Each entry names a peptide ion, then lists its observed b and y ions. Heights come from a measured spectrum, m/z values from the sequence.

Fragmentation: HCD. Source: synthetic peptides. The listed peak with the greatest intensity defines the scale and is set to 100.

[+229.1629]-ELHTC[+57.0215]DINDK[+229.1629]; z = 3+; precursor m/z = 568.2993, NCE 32
305.182 18 b3++
355.705 18 b4++
359.213 6 b1
376.276 27 y1
435.721 12 b5++
472.297 15 b2
491.303 22 y2
493.234 100 b6++
497.247 2 y6++
547.771 3 y7++
549.776 11 b7++
605.346 65 y3
606.798 9 b8++
609.356 25 b3
616.301 8 y8++
664.311 6 b9++
710.403 6 b4
718.430 17 y4
833.457 19 y5
870.434 1 b5
985.461 6 b6
993.487 11 y6
1094.535 3 y7

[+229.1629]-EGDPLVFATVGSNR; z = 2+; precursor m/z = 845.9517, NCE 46
175.119 29 y1
289.162 4 y2
359.213 21 b1
376.194 3 y3
416.234 14 b2
433.215 6 y4
531.261 100 b3
628.314 20 b4
633.331 4 y6
704.369 5 y7
741.398 36 b5
840.466 15 b6
851.437 5 y8
950.505 2 y9
987.535 3 b7
1058.572 1 b8
1160.642 17 y11

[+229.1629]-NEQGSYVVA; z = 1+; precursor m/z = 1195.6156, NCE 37
344.213 62 b1
473.256 88 b2
601.314 57 b3
658.336 47 b4
745.368 100 b5
908.431 77 b6
1007.500 30 b7
1106.568 7 b8

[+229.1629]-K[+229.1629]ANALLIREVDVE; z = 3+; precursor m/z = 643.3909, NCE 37
148.060 34 y1
247.129 11 y2
294.218 29 b1++
329.736 14 b2++
386.758 60 b3++
422.276 54 b4++
478.818 74 b5++
535.360 100 b6++
587.428 6 b1
591.902 34 b7++
734.474 6 b9++
746.368 6 y6
772.508 3 b3
841.522 26 b11++
843.545 3 b4
859.452 9 y7
956.629 3 b5
972.536 17 y8
1069.713 3 b6
1085.620 6 y9
1156.657 9 y10
1270.700 3 y11
1341.737 9 y12

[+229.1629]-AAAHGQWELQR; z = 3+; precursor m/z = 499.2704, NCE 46
175.119 20 y1
290.674 12 b4++
301.207 27 b1
303.178 4 y2
319.185 8 b5++
372.244 79 b2
383.214 5 b6++
416.262 12 y3
443.282 100 b3
545.304 11 y4
580.340 5 b4
637.362 5 b5
731.383 11 y5
765.421 1 b6
859.442 3 y6
916.464 11 y7
1053.522 1 y8

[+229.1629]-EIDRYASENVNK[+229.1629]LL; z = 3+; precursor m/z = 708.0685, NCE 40
132.102 3 y1
245.186 7 y2
359.213 57 b1
372.216 50 b4++
453.748 5 b5++
472.297 65 b2
489.266 6 b6++
532.782 11 b7++
587.324 100 b3
597.304 39 b8++
602.444 37 y3
654.325 79 b9++
703.859 22 b10++
716.487 65 y4
743.425 9 b4
760.881 51 b11++
768.441 22 y11++
815.555 21 y5
825.954 5 y12++
882.496 14 y13++
929.598 20 y6
1058.641 8 y7
1145.673 9 y8
1193.600 11 b8
1216.710 6 y9
1307.643 26 b9
1520.754 14 b11

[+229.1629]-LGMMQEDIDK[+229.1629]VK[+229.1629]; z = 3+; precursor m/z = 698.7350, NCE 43
343.254 61 b1
376.276 100 y1
400.276 66 b2
416.805 100 y3++
474.318 11 y4++
475.344 43 y2
530.860 36 y5++
531.316 61 b3
588.374 8 y6++
652.895 4 y7++
662.357 33 b4
716.924 4 y8++
782.444 6 y9++
790.415 18 b5
810.430 10 b10++
832.602 15 y3
876.475 10 y11++
919.458 10 b6
947.629 8 y4
1034.485 41 b7
1060.713 5 y5
1147.569 5 b8
1175.740 4 y6
1262.596 20 b9

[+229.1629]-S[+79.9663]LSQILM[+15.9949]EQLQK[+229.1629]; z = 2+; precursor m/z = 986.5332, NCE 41
376.276 100 y1
397.169 33 b1
504.334 66 y2
617.418 41 y3
725.343 8 b4
745.477 18 y4
838.427 8 b5
874.520 14 y5
951.511 2 b6

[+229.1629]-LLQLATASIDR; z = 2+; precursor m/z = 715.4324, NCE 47
175.119 100 y1
290.146 7 y2
343.254 55 b1
403.230 3 y3
456.338 24 b2
490.262 3 y4
561.299 3 y5
584.397 34 b3
662.347 2 y6
697.481 12 b4
733.384 4 y7
768.518 7 b5
846.468 3 y8
869.566 3 b6
974.527 2 y9
1087.611 2 y10

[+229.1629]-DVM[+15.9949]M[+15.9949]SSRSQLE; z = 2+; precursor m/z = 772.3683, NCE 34
148.060 9 y1
261.145 20 y2
345.197 100 b1
389.203 3 y3
444.266 36 b2
476.235 4 y4
534.754 5 b7++
591.301 11 b3
632.336 10 y5
642.300 10 b9++
698.842 9 b10++
719.368 32 y6
738.336 3 b4
806.400 13 y7
825.368 2 b5
912.400 1 b6
953.436 2 y8
1199.539 2 y10

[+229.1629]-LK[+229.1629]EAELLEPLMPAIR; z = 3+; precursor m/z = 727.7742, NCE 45
175.119 43 y1
288.203 6 y2
343.254 47 b1
350.760 6 b2++
415.281 36 b3++
450.800 26 b4++
456.293 33 y4
515.321 100 b5++
571.863 44 b6++
587.333 14 y5
628.405 17 b7++
692.926 18 b8++
741.453 5 b9++
797.470 61 y7
829.555 8 b3
900.592 6 b4
926.513 9 y8
1029.635 16 b5
1039.597 7 y9
1142.719 7 b6
1352.761 4 y12

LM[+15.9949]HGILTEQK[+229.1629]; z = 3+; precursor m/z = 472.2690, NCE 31
252.671 7 y2++
261.127 2 b2
341.191 2 b6++
376.276 100 y1
391.715 3 b7++
398.186 3 b3
455.207 20 b4
504.334 93 y2
568.291 48 b5
633.377 36 y3
681.375 23 b6
734.425 14 y4
782.423 5 b7